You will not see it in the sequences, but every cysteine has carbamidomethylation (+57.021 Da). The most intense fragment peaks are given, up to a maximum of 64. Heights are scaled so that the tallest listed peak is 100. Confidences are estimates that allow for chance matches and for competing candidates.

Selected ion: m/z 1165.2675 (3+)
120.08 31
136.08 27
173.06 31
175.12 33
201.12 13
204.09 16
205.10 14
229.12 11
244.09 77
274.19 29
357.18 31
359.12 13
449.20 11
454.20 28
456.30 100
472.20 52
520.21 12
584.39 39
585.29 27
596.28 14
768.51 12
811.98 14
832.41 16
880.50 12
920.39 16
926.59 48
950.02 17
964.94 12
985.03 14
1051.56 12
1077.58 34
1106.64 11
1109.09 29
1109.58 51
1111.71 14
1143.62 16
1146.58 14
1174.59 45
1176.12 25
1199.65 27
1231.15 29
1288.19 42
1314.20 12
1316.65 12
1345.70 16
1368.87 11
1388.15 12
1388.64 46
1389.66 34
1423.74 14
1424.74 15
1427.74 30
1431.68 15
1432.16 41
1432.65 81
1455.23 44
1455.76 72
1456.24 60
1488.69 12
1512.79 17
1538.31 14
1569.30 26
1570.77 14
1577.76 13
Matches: {"DGAIDLGYDLLMTM(ox)AGMSGGPMGLAISAALKPALR": "leaning, 70%", "DGAIDLGYDLLMTMAGM(ox)SGGPMGLAISAALKPALR": "doubtful, 15%"}
These differ only in where the modification sits.
Marked peaks (first sequence): immonium Y at 136.08, b2 at 173.06, y1 at 175.12, IS internal at 201.12, ID internal at 229.12, b3 at 244.09, b4 at 357.18, DLGY internal at 449.20, b5-H2O at 454.20, y4 at 456.30, b5 at 472.20, y5 at 584.39, b6 at 585.29, y7 at 768.51, y17++ at 811.98, b9 at 920.39, y9 at 926.59, y21++ at 985.03, y23++ at 1109.09, y23++ M+1 at 1109.58, b11 at 1146.58, y24++ at 1174.59, y25++ at 1231.15, y29++ at 1455.23, y31++ at 1569.30

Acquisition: The biological material was derived from Homo sapiens. The digest was prepared with trypsin. For these spectra the fragmentation method was HCD.